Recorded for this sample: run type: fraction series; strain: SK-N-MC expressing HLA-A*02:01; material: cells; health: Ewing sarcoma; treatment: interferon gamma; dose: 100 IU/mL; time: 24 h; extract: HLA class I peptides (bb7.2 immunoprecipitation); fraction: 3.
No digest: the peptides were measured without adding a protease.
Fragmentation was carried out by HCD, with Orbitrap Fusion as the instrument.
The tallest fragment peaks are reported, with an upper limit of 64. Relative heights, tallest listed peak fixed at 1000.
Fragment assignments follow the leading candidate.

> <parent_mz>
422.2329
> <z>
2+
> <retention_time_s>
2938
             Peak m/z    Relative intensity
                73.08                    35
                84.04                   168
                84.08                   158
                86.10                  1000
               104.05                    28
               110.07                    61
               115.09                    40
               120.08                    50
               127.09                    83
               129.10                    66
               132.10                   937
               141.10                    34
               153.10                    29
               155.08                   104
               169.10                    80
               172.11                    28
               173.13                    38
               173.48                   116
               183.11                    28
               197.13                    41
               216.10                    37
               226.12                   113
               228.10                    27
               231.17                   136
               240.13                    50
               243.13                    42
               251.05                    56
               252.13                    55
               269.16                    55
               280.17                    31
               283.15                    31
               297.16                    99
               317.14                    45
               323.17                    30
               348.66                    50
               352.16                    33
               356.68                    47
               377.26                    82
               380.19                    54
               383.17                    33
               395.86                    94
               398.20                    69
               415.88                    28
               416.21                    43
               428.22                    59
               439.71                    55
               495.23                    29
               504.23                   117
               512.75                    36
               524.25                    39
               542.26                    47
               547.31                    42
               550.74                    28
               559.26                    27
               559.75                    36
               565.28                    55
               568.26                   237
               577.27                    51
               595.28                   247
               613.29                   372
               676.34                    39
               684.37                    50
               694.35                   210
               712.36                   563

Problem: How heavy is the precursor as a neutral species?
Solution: By the relation M = (m/z − 1.00728) × 2, M is 842.451 Da.

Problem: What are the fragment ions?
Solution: 132.10: y1, 231.17: y2, 547.31: y6, 155.08: b2, 226.12: b3, 297.16: b4, 398.20: b5, 542.26: b7, 613.29: b8, 712.36: b9, 380.19: b5-H2O, 524.25: b7-H2O, 595.28: b8-H2O, 694.35: b9-H2O, 127.09: a2, 269.16: a4, 684.37: a9, 141.10: int(PA-CO), 169.10: int(PA), 216.10: int(SGA), 240.13: int(PAA), 317.14: int(ATSG), 86.10: imm L/I

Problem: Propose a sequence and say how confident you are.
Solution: GPAATSGAVL 99%

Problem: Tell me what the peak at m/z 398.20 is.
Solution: The ion at m/z 398.20 is b5, corresponding to the first 5 residues (GPAAT), charge 1+.

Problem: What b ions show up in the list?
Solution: b2, b3, b4, b5, b7, b8 and b9.

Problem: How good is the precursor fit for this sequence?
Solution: Against the calculated m/z of 422.2322, the error is +1.7 ppm.